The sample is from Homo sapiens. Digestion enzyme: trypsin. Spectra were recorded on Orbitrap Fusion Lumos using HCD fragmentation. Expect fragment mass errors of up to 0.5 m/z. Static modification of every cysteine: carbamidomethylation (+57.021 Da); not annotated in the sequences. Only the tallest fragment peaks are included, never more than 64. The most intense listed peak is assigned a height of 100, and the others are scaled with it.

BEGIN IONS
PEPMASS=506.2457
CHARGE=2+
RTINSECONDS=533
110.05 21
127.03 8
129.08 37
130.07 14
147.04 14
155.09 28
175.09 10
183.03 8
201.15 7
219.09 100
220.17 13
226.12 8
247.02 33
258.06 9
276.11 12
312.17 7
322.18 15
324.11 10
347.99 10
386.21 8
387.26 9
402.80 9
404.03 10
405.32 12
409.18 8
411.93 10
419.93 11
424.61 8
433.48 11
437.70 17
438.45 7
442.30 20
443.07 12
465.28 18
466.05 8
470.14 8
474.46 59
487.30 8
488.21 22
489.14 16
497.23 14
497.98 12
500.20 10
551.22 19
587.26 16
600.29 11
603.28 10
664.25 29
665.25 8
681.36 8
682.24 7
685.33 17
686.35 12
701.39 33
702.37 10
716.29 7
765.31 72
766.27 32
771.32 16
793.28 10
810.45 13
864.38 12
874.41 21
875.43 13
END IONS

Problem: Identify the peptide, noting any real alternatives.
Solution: {"M(+15.99)VTLM(+15.99)QEK": "99%"}

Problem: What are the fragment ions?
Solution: 219.09 is a2, 765.31 is y6, 129.08 is y1-H2O, 247.02 is b2, 766.27 is y6 isotope, 664.25 is y5, 551.22 is y4, 147.04 is y1, 497.23 is precursor-H2O++, 276.11 is y2, 864.38 is y7, 347.99 is b3, 404.03 is y3, 258.06 is y2-H2O, 665.25 is y5 isotope

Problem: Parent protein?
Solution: Myosin-4 (MYH4, Q9Y623), residues 881 to 888 (not unique: other genes encoding it, 1).